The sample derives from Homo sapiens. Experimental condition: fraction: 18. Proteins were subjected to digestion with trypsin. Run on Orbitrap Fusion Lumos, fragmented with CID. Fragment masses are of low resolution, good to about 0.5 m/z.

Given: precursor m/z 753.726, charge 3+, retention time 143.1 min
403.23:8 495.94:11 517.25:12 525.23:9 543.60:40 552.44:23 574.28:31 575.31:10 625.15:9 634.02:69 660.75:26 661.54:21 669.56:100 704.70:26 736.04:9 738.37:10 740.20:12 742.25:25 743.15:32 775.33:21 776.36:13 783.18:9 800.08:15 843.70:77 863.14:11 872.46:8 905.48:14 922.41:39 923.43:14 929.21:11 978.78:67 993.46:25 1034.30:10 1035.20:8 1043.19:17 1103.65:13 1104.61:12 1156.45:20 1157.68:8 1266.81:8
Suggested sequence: [TMT6plex]-QW[Trp->Kynurenin]LIDTLYAFNSGNVER
P(correct): 70%
Precursor neutral mass: 2258.156 Da
What each peak is: 403.23 y3+ | 517.25 y4+ | 552.44 b7++ | 574.28 y5+ | 575.31 y5+ isotope | 634.02 b8++ | 669.56 b9++ | 743.15 b10++ or y13++ | 775.33 y7+ | 776.36 y7+ isotope | 800.08 y14++ or b11++ | 843.70 b12++ | 863.14 b13-H2O++ | 922.41 y8+ | 923.43 y8+ isotope | 929.21 b14++ | 978.78 b15++ | 993.46 y9+ | 1043.19 b16++ | 1103.65 b7+ | 1104.61 b7+ isotope | 1156.45 y10+ | 1266.81 b8+